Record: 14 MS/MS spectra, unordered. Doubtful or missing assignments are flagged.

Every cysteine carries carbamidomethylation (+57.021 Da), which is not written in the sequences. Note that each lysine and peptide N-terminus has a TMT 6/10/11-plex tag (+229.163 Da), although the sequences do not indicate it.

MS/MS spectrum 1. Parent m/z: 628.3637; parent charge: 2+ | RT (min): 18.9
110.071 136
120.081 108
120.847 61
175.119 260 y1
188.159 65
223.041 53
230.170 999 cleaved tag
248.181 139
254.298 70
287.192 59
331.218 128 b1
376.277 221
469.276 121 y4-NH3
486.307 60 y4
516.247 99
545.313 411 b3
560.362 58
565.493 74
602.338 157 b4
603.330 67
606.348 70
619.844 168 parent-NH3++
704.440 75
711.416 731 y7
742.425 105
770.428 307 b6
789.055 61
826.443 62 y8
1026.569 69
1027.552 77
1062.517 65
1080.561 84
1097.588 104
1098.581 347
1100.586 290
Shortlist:
  TVDGPAPLTR, 0.99
Precursor error: -0.5 ppm | Matched intensity: 57%

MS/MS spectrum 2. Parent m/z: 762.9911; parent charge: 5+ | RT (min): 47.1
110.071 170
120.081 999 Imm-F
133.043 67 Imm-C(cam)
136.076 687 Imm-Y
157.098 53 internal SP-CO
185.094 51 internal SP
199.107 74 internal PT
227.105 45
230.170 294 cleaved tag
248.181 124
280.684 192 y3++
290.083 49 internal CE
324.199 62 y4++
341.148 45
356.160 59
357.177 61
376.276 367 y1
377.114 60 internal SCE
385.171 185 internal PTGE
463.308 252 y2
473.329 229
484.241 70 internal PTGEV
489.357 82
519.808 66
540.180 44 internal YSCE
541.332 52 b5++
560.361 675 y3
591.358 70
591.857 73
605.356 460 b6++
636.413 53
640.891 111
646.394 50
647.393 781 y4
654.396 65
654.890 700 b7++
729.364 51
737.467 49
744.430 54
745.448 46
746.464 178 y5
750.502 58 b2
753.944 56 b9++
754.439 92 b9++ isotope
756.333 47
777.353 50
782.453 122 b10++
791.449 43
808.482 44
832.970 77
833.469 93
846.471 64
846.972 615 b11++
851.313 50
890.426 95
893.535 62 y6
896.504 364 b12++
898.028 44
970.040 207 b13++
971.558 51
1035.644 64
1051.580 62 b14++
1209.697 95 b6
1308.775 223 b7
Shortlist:
  YKPFSQVPTGEVFYYSCEYNFVSPSK, 0.99
Precursor error: -1.8 ppm | Matched intensity: 79%

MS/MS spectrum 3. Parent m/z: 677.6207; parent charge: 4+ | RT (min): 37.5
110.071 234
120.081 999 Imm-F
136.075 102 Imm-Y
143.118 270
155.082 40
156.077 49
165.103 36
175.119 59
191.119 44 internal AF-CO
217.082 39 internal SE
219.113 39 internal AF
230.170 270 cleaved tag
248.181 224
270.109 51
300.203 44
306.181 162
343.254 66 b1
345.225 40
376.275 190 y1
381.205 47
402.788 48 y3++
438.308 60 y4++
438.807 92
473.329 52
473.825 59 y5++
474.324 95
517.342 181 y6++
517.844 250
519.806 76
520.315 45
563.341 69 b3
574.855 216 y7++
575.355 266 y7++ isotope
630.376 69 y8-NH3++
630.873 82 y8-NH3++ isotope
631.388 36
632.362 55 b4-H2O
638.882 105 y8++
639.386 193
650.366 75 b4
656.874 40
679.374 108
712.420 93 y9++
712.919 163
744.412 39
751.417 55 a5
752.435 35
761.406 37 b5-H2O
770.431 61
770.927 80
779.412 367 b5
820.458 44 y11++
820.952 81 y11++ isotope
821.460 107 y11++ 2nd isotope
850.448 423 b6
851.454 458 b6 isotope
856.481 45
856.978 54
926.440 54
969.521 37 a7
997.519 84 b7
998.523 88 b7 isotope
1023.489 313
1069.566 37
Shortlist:
  LYGSEAFATDFQDSAAAKK, 0.99
Precursor error: +2.3 ppm | Matched intensity: 61%

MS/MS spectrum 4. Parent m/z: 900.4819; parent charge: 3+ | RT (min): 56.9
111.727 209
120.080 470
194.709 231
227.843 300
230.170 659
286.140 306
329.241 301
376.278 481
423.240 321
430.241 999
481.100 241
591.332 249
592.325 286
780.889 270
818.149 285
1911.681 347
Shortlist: unidentified

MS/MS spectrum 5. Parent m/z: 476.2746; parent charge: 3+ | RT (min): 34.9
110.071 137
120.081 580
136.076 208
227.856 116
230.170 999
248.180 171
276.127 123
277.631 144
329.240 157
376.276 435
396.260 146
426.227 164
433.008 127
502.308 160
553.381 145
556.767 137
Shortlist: unidentified

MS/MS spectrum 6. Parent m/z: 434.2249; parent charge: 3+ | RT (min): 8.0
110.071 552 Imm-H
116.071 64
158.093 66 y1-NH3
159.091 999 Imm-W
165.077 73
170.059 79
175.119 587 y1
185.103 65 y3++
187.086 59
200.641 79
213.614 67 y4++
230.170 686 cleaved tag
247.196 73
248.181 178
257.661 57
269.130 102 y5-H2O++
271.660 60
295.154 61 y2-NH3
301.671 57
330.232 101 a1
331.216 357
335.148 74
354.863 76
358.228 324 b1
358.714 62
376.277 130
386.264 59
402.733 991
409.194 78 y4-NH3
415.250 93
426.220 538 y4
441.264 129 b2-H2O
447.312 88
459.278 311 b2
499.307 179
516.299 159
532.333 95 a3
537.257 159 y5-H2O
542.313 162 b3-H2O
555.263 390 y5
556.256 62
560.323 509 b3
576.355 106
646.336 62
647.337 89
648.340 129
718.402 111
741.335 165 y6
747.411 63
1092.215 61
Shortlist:
  QTTWEGGHR, 0.99
Precursor error: +0.4 ppm | Matched intensity: 62%

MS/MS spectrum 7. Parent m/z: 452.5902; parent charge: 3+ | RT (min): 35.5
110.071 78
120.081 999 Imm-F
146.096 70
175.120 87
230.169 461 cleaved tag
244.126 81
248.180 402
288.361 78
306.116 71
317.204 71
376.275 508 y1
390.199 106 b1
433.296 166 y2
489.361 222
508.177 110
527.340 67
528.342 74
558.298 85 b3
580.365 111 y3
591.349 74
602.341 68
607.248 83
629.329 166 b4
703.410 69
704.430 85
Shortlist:
  CPAAFFGK, 0.95
Precursor error: +1.1 ppm | Matched intensity: 59%

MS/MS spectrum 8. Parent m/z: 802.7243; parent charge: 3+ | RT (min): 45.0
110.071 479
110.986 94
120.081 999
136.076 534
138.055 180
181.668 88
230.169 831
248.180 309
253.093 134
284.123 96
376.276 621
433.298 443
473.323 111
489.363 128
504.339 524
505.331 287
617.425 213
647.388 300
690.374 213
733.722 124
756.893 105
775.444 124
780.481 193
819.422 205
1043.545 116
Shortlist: no confident match

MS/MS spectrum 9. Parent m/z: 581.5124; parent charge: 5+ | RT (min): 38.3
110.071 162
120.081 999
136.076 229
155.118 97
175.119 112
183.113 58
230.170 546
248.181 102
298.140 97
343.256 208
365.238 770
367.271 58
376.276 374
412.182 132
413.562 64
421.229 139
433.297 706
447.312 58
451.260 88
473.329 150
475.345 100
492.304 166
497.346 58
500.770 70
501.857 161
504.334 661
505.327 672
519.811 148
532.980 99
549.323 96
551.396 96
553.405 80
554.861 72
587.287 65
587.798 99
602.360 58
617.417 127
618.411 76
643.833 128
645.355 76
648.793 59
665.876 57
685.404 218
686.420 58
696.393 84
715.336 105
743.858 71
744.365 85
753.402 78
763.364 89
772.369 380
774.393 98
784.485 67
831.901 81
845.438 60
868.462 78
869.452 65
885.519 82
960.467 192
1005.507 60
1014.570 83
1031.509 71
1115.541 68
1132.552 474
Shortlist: no peptide assigned

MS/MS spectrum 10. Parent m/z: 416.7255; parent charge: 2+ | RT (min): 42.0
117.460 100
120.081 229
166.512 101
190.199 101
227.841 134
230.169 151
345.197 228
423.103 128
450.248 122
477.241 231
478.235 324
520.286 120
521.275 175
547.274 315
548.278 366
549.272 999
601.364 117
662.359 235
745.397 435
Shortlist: not identified

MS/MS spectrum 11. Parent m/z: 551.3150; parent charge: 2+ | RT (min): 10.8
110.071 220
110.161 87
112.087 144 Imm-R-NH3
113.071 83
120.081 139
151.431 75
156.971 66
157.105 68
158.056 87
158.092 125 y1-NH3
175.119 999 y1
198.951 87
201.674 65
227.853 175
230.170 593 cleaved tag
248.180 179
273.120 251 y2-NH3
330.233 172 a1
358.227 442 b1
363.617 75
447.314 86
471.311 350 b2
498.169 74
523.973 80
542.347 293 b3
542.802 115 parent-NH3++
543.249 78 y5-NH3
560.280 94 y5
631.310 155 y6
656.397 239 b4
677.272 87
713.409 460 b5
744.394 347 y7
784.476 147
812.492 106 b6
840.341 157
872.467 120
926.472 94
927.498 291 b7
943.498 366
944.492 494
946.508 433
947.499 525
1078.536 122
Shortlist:
  QLANGVDR, 0.95
Precursor error: +1.2 ppm | Matched intensity: 56%

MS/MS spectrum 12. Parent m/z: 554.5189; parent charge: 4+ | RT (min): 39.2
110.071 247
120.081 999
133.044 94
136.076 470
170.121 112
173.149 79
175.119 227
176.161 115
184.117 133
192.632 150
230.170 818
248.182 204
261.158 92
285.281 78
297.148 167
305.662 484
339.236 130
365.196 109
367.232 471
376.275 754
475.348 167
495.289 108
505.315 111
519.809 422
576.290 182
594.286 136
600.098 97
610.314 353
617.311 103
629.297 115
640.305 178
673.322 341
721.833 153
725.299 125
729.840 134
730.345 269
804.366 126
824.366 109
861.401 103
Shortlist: no reliable match

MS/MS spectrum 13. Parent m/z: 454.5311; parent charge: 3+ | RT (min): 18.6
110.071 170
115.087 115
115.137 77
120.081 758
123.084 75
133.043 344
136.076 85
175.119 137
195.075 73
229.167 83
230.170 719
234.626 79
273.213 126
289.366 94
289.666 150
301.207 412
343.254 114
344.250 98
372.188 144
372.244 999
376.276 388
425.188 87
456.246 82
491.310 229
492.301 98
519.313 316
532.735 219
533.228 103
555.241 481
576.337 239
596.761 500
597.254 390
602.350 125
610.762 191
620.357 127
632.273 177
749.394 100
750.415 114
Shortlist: no peptide assigned

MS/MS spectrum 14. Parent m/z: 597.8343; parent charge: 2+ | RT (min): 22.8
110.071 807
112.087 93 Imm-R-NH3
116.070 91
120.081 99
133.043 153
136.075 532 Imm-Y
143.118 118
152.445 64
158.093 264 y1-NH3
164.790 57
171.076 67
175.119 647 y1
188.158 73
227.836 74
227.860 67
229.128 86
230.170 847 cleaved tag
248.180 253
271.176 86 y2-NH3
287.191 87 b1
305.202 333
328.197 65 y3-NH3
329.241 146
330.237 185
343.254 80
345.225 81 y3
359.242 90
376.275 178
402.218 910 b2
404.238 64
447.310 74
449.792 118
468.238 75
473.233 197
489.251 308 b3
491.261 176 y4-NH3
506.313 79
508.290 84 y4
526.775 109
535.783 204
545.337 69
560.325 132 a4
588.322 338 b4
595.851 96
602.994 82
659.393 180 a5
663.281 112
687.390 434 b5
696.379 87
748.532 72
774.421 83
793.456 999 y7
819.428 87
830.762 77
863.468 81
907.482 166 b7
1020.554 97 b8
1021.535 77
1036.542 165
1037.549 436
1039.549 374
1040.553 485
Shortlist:
  GDSVVYGLR, 0.90
Precursor error: -5.6 ppm | Matched intensity: 51%

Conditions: The sample was prepared from Homo sapiens. Vitreous lysed with protease and phosphatase inhibitors, acetone-precipitated, trypsin-digested, TMT-labelled, high-pH RP fractionated into 9 fractions, IMAC phosphopeptide enrichment; nanoLC-MS/MS on Orbitrap Exploris 480 with FAIMS, DDA HCD. Experimental condition: material: vitreous humor. For digestion, trypsin was used. Which instrument and fragmentation? Orbitrap Exploris 480 and HCD.